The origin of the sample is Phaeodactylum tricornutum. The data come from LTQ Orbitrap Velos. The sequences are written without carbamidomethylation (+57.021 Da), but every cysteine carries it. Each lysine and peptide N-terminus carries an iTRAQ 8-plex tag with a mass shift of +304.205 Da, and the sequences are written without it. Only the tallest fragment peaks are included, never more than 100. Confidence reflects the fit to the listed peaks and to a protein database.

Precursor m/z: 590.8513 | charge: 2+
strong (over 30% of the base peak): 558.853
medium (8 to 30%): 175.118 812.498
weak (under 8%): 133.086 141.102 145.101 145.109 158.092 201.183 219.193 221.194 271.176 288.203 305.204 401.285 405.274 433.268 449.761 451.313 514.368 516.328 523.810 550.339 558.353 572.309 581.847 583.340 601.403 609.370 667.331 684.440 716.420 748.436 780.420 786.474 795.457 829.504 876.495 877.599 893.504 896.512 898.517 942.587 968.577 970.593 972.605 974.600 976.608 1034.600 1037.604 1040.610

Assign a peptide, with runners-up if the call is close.
1. QM[+15.9949]SLLLR: almost certain

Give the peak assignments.
158.092  y1-NH3
175.118  y1
271.176  y2-NH3
288.203  y2
401.285  y3
405.274  a1
433.268  b1
514.368  y4
558.853  prec-CH4SO(2+)
581.847  prec-H2O(2+)
601.403  y5
667.331  b3
684.440  y6-CH4SO
716.420  b4-CH4SO
748.436  y6
780.420  b4
829.504  b5-CH4SO
893.504  b5
942.587  b6-CH4SO

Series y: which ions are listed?
y1, y2, y3, y4, y5 and y6.

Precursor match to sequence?
Since the calculated m/z is 590.8549, the error works out to -6.1 ppm.